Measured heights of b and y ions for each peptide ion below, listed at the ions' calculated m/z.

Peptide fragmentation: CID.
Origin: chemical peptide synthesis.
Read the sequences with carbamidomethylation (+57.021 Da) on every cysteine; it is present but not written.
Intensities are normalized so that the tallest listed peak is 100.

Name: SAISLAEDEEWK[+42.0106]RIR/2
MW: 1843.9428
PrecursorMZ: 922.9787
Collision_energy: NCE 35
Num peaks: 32
288.203 5 y2
359.193 4 b4
444.304 4 y3
472.277 6 b5
529.791 100 y7++
543.314 7 b6
587.304 36 y8++
614.410 6 y4
651.826 2 y9++
672.356 4 b7
687.344 9 y10++
701.330 3 b12++
743.886 11 y11++
779.381 2 b13++
787.383 24 b8
800.489 53 y5
835.923 3 b14++
843.944 18 y13++
879.463 13 y14++
916.426 4 b9
929.532 10 y6
1045.468 6 b10
1058.574 82 y7
1173.601 12 y8
1231.548 1 b11
1302.644 5 y9
1373.681 5 y10
1401.653 3 b12
1486.765 2 y11
1557.754 20 b13
1573.797 3 y12
1670.838 25 b14

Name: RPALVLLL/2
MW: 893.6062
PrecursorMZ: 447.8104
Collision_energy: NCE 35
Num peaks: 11
132.102 3 y1
245.186 14 y2
254.161 1 b2
325.721 14 b6++
358.270 5 y3
382.263 100 b7++
438.282 21 b4
457.338 1 y4
537.351 9 b5
650.435 36 b6
763.519 32 b7

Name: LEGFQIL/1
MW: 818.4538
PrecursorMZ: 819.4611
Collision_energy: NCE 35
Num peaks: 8
243.134 1 b2
300.155 7 b3
373.245 4 y3
447.224 4 b4
575.282 34 b5
577.334 5 y5
688.366 100 b6
706.377 1 y6

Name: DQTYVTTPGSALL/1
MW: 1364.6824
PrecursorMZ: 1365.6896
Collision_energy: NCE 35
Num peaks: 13
557.329 100 y6
607.272 4 b5
658.377 17 y7
759.425 24 y8
809.368 10 b7
858.493 7 y9
906.420 2 b8
963.442 4 b9
1021.556 4 y10
1050.474 9 b10
1121.511 36 b11
1122.604 5 y11
1234.595 55 b12